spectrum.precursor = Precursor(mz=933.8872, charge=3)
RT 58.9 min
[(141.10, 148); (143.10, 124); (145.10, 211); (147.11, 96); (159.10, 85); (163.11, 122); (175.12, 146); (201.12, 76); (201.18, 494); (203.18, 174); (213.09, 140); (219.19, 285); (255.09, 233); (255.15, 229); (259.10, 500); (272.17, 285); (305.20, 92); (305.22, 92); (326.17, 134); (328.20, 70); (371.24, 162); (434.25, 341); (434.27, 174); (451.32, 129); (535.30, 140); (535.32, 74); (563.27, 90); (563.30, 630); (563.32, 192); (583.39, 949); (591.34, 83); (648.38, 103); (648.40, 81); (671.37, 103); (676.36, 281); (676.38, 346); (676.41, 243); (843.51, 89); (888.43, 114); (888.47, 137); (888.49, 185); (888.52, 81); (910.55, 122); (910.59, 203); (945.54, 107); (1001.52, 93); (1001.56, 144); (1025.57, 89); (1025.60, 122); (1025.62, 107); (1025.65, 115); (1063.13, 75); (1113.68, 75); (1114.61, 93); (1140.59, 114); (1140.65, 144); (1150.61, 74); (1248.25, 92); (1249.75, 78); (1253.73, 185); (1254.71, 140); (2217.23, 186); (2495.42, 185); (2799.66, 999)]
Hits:
#1 [iTRAQ8plex]-EEIPDLLK[iTRAQ8plex]LDDVIDLVVPR: 99%
Modified residues: an iTRAQ 8-plex tag on the N-terminus and an iTRAQ 8-plex tag on K8
Chemical formula: C113[13C]14H215N29[15N]2O38
Monoisotopic mass: 2798.6255 Da
Mass error: +5.1 ppm
Cleavages seen: 12 of 18
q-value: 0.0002
Observed mass: 2798.640 Da
Residues whose order the peaks leave open: P4-D5, K8-D10, V12-D14, L15-V16
Marked peaks: 583.39: y5, 563.30: b2, 676.38: b3, 434.25: b1, 272.17: y2, 255.15: y2-NH3, 910.59: y8, 2217.23: b14, 371.24: y3, 175.12: y1, 1001.56: b6, 535.30: a2, 888.47: b5, 326.17: IPD internal, 1025.60: y9, 945.54: b11++, 648.38: a3, 1114.61: b7, 843.51: y12++

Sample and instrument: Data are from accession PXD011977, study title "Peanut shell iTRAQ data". The sample originates from Arachis hypogaea. The proteins had been digested by trypsin. For these measurements the instrument was TripleTOF 5600.